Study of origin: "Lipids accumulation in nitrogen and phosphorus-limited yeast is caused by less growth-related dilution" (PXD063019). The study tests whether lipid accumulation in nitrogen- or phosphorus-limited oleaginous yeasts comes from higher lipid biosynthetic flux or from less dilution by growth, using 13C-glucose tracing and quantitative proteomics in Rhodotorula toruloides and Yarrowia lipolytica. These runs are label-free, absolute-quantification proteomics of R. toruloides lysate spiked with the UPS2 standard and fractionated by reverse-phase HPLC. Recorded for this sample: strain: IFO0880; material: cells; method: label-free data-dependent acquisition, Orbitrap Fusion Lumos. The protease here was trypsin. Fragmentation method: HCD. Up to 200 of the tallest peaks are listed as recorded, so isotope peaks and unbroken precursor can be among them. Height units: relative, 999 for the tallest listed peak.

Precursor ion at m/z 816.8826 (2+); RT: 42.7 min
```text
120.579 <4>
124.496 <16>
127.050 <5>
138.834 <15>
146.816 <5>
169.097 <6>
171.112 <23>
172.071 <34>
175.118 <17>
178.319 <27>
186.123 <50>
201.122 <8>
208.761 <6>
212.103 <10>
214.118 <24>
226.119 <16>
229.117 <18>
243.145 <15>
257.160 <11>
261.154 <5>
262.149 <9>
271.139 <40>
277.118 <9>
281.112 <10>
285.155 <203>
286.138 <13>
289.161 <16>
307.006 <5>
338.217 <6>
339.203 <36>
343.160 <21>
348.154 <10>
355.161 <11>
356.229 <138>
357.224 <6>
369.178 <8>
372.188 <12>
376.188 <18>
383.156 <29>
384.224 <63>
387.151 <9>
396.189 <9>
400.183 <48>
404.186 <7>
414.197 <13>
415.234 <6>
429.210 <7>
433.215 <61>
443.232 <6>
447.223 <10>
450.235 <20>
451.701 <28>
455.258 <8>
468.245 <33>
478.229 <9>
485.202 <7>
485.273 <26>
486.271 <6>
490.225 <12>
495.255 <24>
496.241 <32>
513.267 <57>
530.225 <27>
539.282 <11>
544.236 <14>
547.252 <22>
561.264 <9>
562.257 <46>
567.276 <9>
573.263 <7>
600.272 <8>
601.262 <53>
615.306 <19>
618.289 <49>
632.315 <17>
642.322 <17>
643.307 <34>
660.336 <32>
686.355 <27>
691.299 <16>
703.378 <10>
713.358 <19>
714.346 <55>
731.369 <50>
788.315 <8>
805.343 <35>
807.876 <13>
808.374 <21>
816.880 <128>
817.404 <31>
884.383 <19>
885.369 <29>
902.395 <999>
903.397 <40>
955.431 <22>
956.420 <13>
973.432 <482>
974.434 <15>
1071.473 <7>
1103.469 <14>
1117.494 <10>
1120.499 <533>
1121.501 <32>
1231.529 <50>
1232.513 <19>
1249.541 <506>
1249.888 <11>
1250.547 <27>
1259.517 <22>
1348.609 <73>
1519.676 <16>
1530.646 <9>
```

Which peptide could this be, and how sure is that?
IGNVEFAPNEEGNSR (0.99)

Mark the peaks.
169.097 [internal AP], 171.112 [b2], 172.071 [internal GN], 175.118 [y1], 186.123 [internal NV-CO], 201.122 [internal VE-CO], 212.103 [internal PN], 214.118 [internal NV], 229.117 [internal VE], 257.160 [a3], 262.149 [y2], 271.139 [internal GNV], 277.118 [internal EF], 285.155 [b3], 343.160 [internal NVE], 348.154 [internal EFA], 356.229 [a4], 376.188 [internal VEF], 384.224 [b4], 400.183 [internal GNVE], 433.215 [y4], 447.223 [internal VEFA], 451.701 [y8^2], 485.273 [a5], 490.225 [internal NVEF], 495.255 [b5-H2O], 496.241 [b5-NH3], 513.267 [b5], 562.257 [y5], 642.322 [b6-H2O], 643.307 [b6-NH3], 660.336 [b6], 691.299 [y6], 703.378 [a7], 713.358 [b7-H2O], 714.346 [b7-NH3], 731.369 [b7], 788.315 [y7-NH3], 805.343 [y7], 807.876 [precursor-H2O^2], 808.374 [precursor-NH3^2], 816.880 [precursor^2], 884.383 [y8-H2O], 885.369 [y8-NH3], 902.395 [y8], 903.397 [y8 13C], 973.432 [y9], 974.434 [y9 13C], 1103.469 [y10-NH3], 1120.499 [y10], 1121.501 [y10 13C], 1231.529 [y11-H2O], 1232.513 [y11-NH3], 1249.541 [y11], 1250.547 [y11 13C], 1348.609 [y12], 1519.676 [y14]

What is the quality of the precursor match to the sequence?
Calculated m/z 816.8843 implies an error of -2.0 ppm.